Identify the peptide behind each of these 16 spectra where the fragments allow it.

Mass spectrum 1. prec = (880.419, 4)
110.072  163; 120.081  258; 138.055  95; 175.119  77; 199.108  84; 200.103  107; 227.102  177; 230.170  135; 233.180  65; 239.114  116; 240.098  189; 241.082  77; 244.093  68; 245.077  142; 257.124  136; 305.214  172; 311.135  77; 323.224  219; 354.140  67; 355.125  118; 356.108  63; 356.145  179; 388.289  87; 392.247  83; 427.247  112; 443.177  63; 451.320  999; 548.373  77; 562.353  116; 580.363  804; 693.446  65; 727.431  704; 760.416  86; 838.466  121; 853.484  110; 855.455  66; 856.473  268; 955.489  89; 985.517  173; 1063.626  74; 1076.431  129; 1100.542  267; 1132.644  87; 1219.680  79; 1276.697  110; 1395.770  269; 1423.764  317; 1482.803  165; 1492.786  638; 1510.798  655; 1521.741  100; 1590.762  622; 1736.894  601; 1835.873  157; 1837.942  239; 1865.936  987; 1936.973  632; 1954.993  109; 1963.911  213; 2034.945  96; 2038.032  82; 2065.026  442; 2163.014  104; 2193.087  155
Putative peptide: [TMTpro]-SFGTRPLS[Phospho]SGFSPEEAQQQDEEFEK[TMTpro] (45%); alternatively [TMTpro]-SFGTRPLSS[Phospho]GFSPEEAQQQDEEFEK[TMTpro] (45%); alternatively [TMTpro]-SFGTRPLSSGFS[Phospho]PEEAQQQDEEFEK[TMTpro] (10%)
The site of the modification is ambiguous.
Protein match: 182 kDa tankyrase-1-binding protein (TNKS1BP1, Q9C0C2); Species: Homo sapiens
Peak annotations (first sequence):
451.320 → y1
580.363 → y2
727.431 → y3
856.473 → y4
985.517 → y5
1100.542 → y6
392.247 → b1
853.484 → b5
427.247 → b5^2
1063.626 → b7
1521.741 → b11
1963.911 → b15
2034.945 → b16
2163.014 → b17
562.353 → y2-18
838.466 → y4-18
1132.644 → b8-98
1219.680 → b9-98
1276.697 → b10-98
1423.764 → b11-98
1510.798 → b12-98
1590.762 → b12-18
1736.894 → b14-98
1865.936 → b15-98
1936.973 → b16-98
2065.026 → b17-98
2193.087 → b18-98
199.108 → internal PE-28
200.103 → internal AQ
227.102 → internal PE
244.093 → internal QD
245.077 → internal DE
257.124 → internal QQ
356.145 → internal PEE
443.177 → internal SPEE
120.081 → immonium F
305.214 → whole tag

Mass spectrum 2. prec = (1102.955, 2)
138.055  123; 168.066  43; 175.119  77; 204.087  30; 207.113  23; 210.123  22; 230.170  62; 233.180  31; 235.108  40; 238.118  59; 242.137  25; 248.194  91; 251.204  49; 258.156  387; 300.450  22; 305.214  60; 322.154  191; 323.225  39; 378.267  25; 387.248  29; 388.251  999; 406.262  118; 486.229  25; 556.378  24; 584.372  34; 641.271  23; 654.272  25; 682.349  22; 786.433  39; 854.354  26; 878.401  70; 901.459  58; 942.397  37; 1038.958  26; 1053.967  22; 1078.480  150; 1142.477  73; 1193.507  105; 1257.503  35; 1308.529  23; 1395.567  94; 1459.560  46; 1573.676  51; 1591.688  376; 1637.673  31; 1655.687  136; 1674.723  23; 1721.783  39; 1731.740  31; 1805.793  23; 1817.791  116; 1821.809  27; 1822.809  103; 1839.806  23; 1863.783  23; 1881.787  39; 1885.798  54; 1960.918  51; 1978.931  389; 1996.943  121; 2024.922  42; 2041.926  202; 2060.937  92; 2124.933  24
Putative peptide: [TMTpro]-T[Phospho]PVSDDAESTSM[Oxidation]FDM[Oxidation]R (90%)
Protein match: LIM and calponin homology domains-containing protein 1 (LIMCH1, Q9UPQ0); Species: Homo sapiens
Peak annotations:
175.119 → y1
322.154 → y2
486.229 → b1
682.349 → b3
258.156 → y2-64
942.397 → y8-64
1142.477 → y10-64
1257.503 → y11-64
1459.560 → y13-64
1655.687 → y15-64
584.372 → b3-98
786.433 → b5-98
901.459 → b6-98
1053.967 → precursor-98^2
305.214 → whole tag

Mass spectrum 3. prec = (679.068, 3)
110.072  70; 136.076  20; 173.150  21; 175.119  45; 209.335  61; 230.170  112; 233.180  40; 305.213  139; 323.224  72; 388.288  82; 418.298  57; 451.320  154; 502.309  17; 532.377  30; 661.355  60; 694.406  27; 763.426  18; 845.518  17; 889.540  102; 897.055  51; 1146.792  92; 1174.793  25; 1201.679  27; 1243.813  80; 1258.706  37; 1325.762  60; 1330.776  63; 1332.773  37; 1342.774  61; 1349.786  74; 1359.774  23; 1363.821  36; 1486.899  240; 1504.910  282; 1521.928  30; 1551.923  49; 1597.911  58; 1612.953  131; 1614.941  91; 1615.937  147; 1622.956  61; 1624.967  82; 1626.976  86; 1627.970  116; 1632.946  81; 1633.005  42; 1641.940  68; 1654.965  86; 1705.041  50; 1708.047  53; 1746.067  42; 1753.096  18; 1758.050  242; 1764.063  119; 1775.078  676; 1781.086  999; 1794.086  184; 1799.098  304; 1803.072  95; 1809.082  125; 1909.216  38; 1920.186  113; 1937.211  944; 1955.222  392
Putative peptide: [TMTpro]-LRPAK[TMTpro]S[Phospho]QDK[TMTpro] (90%)
Protein match: SH3 and PX domain-containing protein 2B (SH3PXD2B, A1X283); Species: Homo sapiens
Peak annotations:
451.320 → y1
694.406 → y3
418.298 → b1
1174.793 → b5
763.426 → y4-98
1363.821 → y7-98
1243.813 → b6-98
1486.899 → b8-98
1146.792 → a5
305.213 → whole tag

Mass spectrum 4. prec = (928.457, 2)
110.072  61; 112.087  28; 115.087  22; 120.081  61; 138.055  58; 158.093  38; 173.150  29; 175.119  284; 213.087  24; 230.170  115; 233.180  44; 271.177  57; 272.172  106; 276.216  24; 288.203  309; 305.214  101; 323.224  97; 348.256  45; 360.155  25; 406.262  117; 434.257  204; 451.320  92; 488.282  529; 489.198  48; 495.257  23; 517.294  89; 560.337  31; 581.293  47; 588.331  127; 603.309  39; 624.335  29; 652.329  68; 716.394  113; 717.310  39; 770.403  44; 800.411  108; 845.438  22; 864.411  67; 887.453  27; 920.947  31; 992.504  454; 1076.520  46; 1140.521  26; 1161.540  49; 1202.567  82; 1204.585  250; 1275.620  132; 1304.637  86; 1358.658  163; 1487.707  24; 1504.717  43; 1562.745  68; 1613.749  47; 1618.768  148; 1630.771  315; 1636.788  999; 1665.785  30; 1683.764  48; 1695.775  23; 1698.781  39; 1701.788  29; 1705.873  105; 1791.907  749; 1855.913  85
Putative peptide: [TMTpro]-EM[Oxidation]APDFELDAELR (99%)
Protein match: Titin (TTN, Q8WZ42); Species: Homo sapiens
Peak annotations:
175.119 → y1
288.203 → y2
488.282 → y4
603.309 → y5
716.394 → y6
845.438 → y7
992.504 → y8
1204.585 → y10
1275.620 → y11
434.257 → b1
581.293 → b2
652.329 → b3
864.411 → b5
1140.521 → b7
158.093 → y1-17
271.177 → y2-17
1358.658 → y12-64
517.294 → b2-64
588.331 → b3-64
800.411 → b5-64
1076.520 → b7-64
1304.637 → b9-64
1504.717 → b11-64
406.262 → a1
624.335 → a3
1855.913 → precursor
360.155 → internal PDF
489.198 → internal PDFE
717.310 → internal PDFELD
112.087 → immonium R-17
120.081 → immonium F
305.214 → whole tag

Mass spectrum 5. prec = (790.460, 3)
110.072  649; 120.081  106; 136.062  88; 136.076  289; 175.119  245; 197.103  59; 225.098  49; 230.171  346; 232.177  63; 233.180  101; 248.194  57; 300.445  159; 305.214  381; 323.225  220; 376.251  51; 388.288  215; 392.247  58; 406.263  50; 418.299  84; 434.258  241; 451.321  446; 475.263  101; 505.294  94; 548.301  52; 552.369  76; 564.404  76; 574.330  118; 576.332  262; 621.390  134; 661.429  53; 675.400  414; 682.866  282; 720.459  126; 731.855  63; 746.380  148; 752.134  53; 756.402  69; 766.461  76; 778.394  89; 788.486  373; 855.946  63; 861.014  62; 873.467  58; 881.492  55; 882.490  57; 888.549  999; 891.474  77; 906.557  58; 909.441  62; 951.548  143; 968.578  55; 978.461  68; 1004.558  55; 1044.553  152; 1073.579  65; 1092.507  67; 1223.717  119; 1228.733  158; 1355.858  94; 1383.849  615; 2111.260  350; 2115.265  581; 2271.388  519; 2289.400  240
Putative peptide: [TMTpro]-EAAVLYK[TMTpro]PAVS[Phospho]TK[TMTpro] (95%)
Protein match: Titin (TTN, Q8WZ42); Species: Homo sapiens
Peak annotations:
451.321 → y1
552.369 → y2
434.258 → b1
505.294 → b2
576.332 → b3
675.400 → b4
788.486 → b5
951.548 → b6
1383.849 → b7
621.390 → y3-98
720.459 → y4-98
888.549 → y6-98
406.263 → a1
1355.858 → a7
136.076 → immonium Y
305.214 → whole tag

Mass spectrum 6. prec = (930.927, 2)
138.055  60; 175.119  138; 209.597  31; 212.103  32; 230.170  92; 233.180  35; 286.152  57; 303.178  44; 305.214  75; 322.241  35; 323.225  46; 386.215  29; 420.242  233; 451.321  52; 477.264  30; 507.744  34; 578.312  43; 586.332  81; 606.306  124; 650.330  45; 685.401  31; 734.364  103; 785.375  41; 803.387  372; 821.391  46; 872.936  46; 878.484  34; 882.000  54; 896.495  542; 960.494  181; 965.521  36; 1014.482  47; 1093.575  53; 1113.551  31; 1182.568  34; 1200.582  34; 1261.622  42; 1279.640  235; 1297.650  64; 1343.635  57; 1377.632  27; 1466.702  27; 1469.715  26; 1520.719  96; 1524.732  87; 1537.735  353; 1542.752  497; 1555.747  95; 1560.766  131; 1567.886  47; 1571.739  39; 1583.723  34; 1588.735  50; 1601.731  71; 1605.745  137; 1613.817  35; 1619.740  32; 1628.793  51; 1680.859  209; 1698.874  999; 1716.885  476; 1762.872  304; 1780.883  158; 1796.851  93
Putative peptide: [TMTpro]-DGEQS[Phospho]PNVSLM[Oxidation]QR (99%)
Protein match: DDB1- and CUL4-associated factor 6 (DCAF6, Q58WW2); Species: Homo sapiens
Peak annotations:
175.119 → y1
303.178 → y2
650.330 → y5
960.494 → y8
420.242 → b1
477.264 → b2
606.306 → b3
734.364 → b4
286.152 → y2-17
386.215 → y3-64
586.332 → y5-64
685.401 → y6-64
896.495 → y8-64
1343.635 → y12-98
803.387 → b5-98
1014.482 → b7-98
1113.551 → b8-98
1200.582 → b9-98
578.312 → a3
305.214 → whole tag

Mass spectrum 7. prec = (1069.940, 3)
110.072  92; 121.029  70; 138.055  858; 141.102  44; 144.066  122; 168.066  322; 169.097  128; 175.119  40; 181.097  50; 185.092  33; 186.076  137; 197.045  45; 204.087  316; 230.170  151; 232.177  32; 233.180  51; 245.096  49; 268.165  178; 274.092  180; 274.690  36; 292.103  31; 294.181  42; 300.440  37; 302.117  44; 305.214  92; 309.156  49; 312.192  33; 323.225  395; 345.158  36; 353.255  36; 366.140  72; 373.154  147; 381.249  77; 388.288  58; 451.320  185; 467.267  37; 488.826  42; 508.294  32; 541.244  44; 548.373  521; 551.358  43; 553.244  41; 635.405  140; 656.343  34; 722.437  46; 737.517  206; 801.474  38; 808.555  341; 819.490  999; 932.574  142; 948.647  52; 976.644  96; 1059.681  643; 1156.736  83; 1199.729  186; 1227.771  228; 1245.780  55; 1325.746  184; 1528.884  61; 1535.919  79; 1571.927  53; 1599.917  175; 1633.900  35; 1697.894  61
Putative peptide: [TMTpro]-K[TMTpro]APAT[Phospho]PAPM[Oxidation]GAPTLPAVIPSSPK[TMTpro] (99%)
Protein match: Nascent polypeptide-associated complex subunit alpha, muscle-specific form (NACA, E9PAV3); Species: Homo sapiens
Peak annotations:
451.320 → y1
548.373 → y2
274.690 → y2^2
635.405 → y3
722.437 → y4
819.490 → y5
932.574 → y6
1199.729 → y9
737.517 → b1
808.555 → b2
976.644 → b4
488.826 → b4^2
1325.746 → b7
1697.894 → b11
801.474 → y5-18
1059.681 → b5-98
1156.736 → b6-98
1227.771 → b7-98
1528.884 → b10-98
1599.917 → b11-98
1633.900 → b11-64
948.647 → a4
141.102 → internal AP-28
169.097 → internal AP
185.092 → internal PS
245.096 → internal PM[Oxidation]
268.165 → internal PAV
294.181 → internal PTL-18
302.117 → internal PM[Oxidation]G
312.192 → internal PTL
373.154 → internal APM[Oxidation]G
381.249 → internal LPAV
541.244 → internal PAPM[Oxidation]GA
305.214 → whole tag

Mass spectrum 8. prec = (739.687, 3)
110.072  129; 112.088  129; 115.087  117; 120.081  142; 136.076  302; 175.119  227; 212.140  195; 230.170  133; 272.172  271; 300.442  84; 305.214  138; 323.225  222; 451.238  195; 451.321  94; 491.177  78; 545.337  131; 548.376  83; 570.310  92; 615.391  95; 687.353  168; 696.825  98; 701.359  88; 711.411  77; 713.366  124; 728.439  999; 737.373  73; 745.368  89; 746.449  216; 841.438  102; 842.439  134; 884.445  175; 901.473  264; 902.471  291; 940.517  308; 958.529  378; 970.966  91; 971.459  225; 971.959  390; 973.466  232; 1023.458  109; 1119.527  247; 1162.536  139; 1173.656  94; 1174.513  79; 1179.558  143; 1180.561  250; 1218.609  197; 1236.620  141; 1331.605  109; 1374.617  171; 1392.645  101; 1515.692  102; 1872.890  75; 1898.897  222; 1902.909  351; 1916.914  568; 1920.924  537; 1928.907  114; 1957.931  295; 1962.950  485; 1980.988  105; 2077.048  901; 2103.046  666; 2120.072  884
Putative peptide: [TMTpro]-RTPS[Phospho]PDYDFYYRPR (80%); alternatively [TMTpro]-RT[Phospho]PSPDYDFYYRPR (10%)
The site of the modification is ambiguous.
Protein match: Titin (TTN, Q8WZ42); Species: Homo sapiens
Peak annotations (first sequence):
175.119 → y1
272.172 → y2
901.473 → y6
451.238 → y6^2
1179.558 → y8
737.373 → y5-17
884.445 → y6-17
1162.536 → y8-17
1374.617 → y10-17
545.337 → b2-17
728.439 → b4-98
940.517 → b6-98
1218.609 → b8-98
491.177 → internal PDYD
112.088 → immonium R-17
120.081 → immonium F
136.076 → immonium Y
305.214 → whole tag
902.471 → y6+i

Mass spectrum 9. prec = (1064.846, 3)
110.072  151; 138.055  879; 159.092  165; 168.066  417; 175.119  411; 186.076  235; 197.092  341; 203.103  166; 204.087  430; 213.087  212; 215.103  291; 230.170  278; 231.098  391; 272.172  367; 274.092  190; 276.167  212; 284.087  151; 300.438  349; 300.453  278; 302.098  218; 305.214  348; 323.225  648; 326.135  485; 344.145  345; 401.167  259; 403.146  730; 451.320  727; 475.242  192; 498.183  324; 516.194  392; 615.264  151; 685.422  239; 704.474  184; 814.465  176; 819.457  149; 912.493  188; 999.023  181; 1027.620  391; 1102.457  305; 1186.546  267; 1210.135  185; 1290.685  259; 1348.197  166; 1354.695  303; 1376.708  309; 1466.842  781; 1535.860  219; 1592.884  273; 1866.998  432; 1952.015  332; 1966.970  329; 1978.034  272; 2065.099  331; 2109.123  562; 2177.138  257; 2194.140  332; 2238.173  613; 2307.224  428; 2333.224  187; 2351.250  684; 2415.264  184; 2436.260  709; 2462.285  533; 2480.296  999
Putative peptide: [Acetyl]-ATEGDVELELETETS[Phospho]GPERPPEK[TMTpro]PR (75%); alternatively [Acetyl]-ATEGDVELELET[Phospho]ETSGPERPPEK[TMTpro]PR (15%); alternatively [Acetyl]-ATEGDVELELETET[Phospho]SGPERPPEK[TMTpro]PR (10%)
The site of the modification is ambiguous.
Protein match: Huntingtin-interacting protein K (HYPK, Q9NX55); Species: Homo sapiens
Peak annotations (first sequence):
175.119 → y1
272.172 → y2
704.474 → y3
1027.620 → y6
1466.842 → y10
215.103 → b2
344.145 → b3
401.167 → b4
516.194 → b5
615.264 → b6
1535.860 → y11-98
1866.998 → y14-98
2109.123 → y16-98
2238.173 → y17-98
2351.250 → y18-98
2480.296 → y19-98
197.092 → b2-18
326.135 → b3-18
498.183 → b5-18
284.087 → internal EGD-18
302.098 → internal EGD
403.146 → internal TEGD
305.214 → whole tag

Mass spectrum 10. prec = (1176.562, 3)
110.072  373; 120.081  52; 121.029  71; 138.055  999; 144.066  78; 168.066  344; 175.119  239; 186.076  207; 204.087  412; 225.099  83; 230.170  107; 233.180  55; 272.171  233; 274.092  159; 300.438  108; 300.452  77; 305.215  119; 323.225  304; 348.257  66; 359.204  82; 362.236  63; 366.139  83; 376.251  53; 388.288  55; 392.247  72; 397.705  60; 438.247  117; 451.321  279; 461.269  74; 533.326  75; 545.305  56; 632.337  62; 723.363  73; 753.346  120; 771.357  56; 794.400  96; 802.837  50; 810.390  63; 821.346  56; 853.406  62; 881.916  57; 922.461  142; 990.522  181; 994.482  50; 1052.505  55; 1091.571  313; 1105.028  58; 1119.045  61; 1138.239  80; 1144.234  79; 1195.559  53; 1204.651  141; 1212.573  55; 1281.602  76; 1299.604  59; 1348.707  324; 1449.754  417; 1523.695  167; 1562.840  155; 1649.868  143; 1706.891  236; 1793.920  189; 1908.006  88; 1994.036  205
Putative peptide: [TMTpro]-SS[Phospho]FDSTTAESHSLSGSLTGSLTGSTLSSVSPR (85%); alternatively [TMTpro]-S[Phospho]SFDSTTAESHSLSGSLTGSLTGSTLSSVSPR (15%)
The site of the modification is ambiguous.
Protein match: 5'-AMP-activated protein kinase catalytic subunit alpha-2 (PRKAA2, P54646); Species: Homo sapiens
Peak annotations (first sequence):
175.119 → y1
272.171 → y2
359.204 → y3
545.305 → y5
632.337 → y6
990.522 → y10
1091.571 → y11
1204.651 → y12
1348.707 → y14
1449.754 → y15
1562.840 → y16
1649.868 → y17
1706.891 → y18
1793.920 → y19
1994.036 → y21
392.247 → b1
821.346 → b4
461.269 → b2-98
723.363 → b4-98
810.390 → b5-98
1212.573 → b9-98
1299.604 → b10-98
1523.695 → b12-98
225.099 → internal SH
110.072 → immonium H
120.081 → immonium F
305.215 → whole tag

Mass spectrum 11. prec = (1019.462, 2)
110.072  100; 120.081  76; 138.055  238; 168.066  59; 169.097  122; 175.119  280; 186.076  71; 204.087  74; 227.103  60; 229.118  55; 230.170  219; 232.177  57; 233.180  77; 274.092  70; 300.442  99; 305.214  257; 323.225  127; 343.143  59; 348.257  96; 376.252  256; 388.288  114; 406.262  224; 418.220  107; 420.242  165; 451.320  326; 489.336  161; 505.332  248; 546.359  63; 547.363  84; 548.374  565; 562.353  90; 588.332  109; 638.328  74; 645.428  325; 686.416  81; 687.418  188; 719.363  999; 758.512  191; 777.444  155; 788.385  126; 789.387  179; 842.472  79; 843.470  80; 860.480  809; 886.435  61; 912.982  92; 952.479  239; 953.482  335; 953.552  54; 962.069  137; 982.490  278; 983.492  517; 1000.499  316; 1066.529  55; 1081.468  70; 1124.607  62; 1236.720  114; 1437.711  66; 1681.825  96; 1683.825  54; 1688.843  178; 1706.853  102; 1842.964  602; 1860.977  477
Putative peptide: [TMTpro]-TVGTNT[Phospho]PPS[Phospho]PGFGWR (99%)
Protein match: Tensin-1 (TNS1, Q9HBL0); Species: Homo sapiens
Peak annotations:
175.119 → y1
418.220 → y3
719.363 → y6
406.262 → b1
505.332 → b2
562.353 → b3
777.444 → b5
788.385 → y7-98
982.490 → y9-98
860.480 → b6-98
120.081 → immonium F
305.214 → whole tag

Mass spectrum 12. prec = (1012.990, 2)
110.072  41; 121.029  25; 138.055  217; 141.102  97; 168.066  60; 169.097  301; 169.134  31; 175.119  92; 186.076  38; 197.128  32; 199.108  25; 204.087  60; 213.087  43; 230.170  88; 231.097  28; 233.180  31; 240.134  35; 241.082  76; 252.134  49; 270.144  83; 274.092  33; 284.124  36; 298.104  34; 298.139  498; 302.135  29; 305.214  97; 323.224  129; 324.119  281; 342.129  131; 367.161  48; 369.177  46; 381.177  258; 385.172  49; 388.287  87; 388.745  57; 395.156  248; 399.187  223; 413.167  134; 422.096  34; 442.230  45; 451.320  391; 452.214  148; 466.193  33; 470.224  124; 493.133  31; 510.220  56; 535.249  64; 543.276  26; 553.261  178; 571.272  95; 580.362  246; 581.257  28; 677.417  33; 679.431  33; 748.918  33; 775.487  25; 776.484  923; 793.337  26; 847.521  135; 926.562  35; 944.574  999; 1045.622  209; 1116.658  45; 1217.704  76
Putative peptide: [Acetyl]-S[Phospho]ETAPAETATPAPVEK[TMTpro] (85%); alternatively [Acetyl]-SET[Phospho]APAETATPAPVEK[TMTpro] (10%)
The site of the modification is ambiguous.
Protein match: Histone H1.5 (H1-5, P16401); Species: Homo sapiens
Peak annotations (first sequence):
451.320 → y1
580.362 → y2
679.431 → y3
776.484 → y4
847.521 → y5
944.574 → y6
1045.622 → y7
1116.658 → y8
1217.704 → y9
926.562 → y6-18
748.918 → y12-18^2
241.082 → b2-98
342.129 → b3-98
422.096 → b3-18
413.167 → b4-98
493.133 → b4-18
510.220 → b5-98
581.257 → b6-98
141.102 → internal AP-28
169.097 → internal AP
169.134 → internal PV-28
197.128 → internal PV
199.108 → internal TP
213.087 → internal ET-18
231.097 → internal ET
240.134 → internal APA
252.134 → internal TAP-18
270.144 → internal TAP
284.124 → internal ETA-18
298.139 → internal PAE
302.135 → internal ETA
369.177 → internal APAE
399.187 → internal ETAP
470.224 → internal PAETA
571.272 → internal PAETAT
305.214 → whole tag

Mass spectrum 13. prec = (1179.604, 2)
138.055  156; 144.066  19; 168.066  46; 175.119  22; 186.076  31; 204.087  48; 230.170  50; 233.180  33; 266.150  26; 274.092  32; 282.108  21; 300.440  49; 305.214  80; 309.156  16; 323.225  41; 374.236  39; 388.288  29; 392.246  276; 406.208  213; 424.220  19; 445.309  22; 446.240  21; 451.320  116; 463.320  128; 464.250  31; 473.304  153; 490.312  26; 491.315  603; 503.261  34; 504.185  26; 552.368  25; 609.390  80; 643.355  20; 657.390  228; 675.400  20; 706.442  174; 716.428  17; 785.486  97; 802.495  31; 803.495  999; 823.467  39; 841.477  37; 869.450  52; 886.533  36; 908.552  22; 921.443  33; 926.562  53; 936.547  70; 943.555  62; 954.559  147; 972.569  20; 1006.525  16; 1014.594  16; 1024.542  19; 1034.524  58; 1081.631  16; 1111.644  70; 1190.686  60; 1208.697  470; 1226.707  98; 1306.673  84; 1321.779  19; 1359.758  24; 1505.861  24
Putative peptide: [TMTpro]-SVPS[Phospho]PSLPPAGT[Phospho]PPGTK[TMTpro] (95%)
Protein match: Nascent polypeptide-associated complex subunit alpha, muscle-specific form (NACA, E9PAV3); Species: Homo sapiens
Peak annotations:
451.320 → y1
552.368 → y2
609.390 → y3
706.442 → y4
803.495 → y5
1306.673 → y10
392.246 → b1
491.315 → b2
785.486 → y5-18
886.533 → y6-98
943.555 → y7-98
1014.594 → y8-98
1111.644 → y9-98
1208.697 → y10-98
1321.779 → y11-98
1505.861 → y13-98
473.304 → b2-18
657.390 → b4-98
841.477 → b6-98
921.443 → b6-18
954.559 → b7-98
1034.524 → b7-18
463.320 → a2
266.150 → internal PPA
504.185 → internal PPAGT[Phospho]
305.214 → whole tag

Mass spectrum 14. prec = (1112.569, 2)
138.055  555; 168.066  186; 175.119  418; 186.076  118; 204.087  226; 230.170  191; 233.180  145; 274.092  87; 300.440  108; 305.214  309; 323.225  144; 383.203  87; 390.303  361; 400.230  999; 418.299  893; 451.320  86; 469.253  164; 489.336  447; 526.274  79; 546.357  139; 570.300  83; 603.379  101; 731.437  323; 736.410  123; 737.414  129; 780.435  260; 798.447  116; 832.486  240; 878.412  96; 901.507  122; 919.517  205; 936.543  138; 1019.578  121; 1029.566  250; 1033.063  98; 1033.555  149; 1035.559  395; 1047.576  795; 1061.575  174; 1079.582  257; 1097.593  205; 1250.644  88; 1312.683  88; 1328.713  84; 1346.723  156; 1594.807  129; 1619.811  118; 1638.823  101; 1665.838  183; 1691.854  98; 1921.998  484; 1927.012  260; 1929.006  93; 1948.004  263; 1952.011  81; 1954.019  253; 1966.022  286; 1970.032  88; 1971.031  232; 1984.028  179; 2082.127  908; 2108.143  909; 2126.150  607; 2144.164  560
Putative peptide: [TMTpro]-LAGGQTSQPTTPLTS[Phospho]PQR (98%)
Protein match: Ubiquitin conjugation factor E4 B (UBE4B, O95155); Species: Homo sapiens
Peak annotations:
175.119 → y1
400.230 → y3
878.412 → y7
418.299 → b1
489.336 → b2
546.357 → b3
603.379 → b4
731.437 → b5
832.486 → b6
919.517 → b7
1047.576 → b8
1346.723 → b11
383.203 → y3-17
469.253 → y4-98
570.300 → y5-98
780.435 → y7-98
1079.582 → y10-98
901.507 → b7-18
1029.566 → b8-18
1328.713 → b11-18
390.303 → a1
1019.578 → a8
305.214 → whole tag

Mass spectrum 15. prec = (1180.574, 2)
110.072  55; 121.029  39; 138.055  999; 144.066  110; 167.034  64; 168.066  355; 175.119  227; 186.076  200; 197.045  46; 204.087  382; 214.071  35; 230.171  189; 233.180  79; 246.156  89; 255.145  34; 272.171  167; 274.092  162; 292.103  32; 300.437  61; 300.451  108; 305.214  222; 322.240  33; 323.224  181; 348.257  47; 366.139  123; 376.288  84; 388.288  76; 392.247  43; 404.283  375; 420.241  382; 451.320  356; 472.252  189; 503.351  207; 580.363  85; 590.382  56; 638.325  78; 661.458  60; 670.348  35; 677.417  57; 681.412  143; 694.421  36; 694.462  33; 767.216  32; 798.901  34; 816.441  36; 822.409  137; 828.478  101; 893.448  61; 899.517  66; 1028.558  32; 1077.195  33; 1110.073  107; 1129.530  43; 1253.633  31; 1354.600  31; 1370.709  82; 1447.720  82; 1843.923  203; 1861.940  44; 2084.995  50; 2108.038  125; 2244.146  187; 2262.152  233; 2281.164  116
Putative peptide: [TMTpro]-VVSST[Phospho]SEEEEAFTEK[TMTpro] (50%); alternatively [TMTpro]-VVSSTS[Phospho]EEEEAFTEK[TMTpro] (45%)
The site of the modification is ambiguous.
Protein match: Oxidation resistance protein 1 (OXR1, Q8N573); Species: Homo sapiens
Peak annotations (first sequence):
451.320 → y1
580.363 → y2
681.412 → y3
828.478 → y4
899.517 → y5
1028.558 → y6
404.283 → b1
503.351 → b2
590.382 → b3
677.417 → b4
376.288 → a1
305.214 → whole tag

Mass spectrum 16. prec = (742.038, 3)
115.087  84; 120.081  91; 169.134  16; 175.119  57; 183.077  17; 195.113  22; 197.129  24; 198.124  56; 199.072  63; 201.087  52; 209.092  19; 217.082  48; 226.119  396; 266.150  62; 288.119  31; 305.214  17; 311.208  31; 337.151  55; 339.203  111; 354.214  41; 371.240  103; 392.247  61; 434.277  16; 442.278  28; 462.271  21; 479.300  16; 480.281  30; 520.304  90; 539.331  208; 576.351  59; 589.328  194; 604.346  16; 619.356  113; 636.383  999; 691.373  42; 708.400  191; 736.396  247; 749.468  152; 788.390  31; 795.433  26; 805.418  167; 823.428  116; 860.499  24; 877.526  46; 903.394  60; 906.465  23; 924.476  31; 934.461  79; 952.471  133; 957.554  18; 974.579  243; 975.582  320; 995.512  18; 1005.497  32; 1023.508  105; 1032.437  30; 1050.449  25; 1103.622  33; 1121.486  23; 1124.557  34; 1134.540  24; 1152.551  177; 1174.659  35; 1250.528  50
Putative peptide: [TMTpro]-SQS[Phospho]FSEAEPQLPPAPVR (98%)
Protein match: Tensin-1 (TNS1, Q9HBL0); Species: Homo sapiens
Peak annotations:
175.119 → y1
371.240 → y3
442.278 → y4
539.331 → y5
636.383 → y6
749.468 → y7
877.526 → y8
974.579 → y9
1103.622 → y10
1174.659 → y11
392.247 → b1
520.304 → b2
1050.449 → b6
1121.486 → b7
1250.528 → b8
354.214 → y3-17
619.356 → y6-17
860.499 → y8-17
957.554 → y9-17
589.328 → b3-98
736.396 → b4-98
823.428 → b5-98
903.394 → b5-18
952.471 → b6-98
1032.437 → b6-18
1023.508 → b7-98
1152.551 → b8-98
169.134 → internal PV-28
183.077 → internal EA-18
195.113 → internal PP
197.129 → internal PV
198.124 → internal PQ-28
199.072 → internal SE-18
201.087 → internal EA
217.082 → internal SE
226.119 → internal PQ
266.150 → internal PPA
288.119 → internal SEA
339.203 → internal PQL
462.271 → internal PPAPV
604.346 → internal PQLPPA
120.081 → immonium F
305.214 → whole tag

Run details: The specimen is from Homo sapiens. Proteolysis: trypsin. The spectra were recorded on Q Exactive HF-X. These are deconvoluted peaks, so an ion of higher charge, the precursor included, can appear at its 1+ m/z.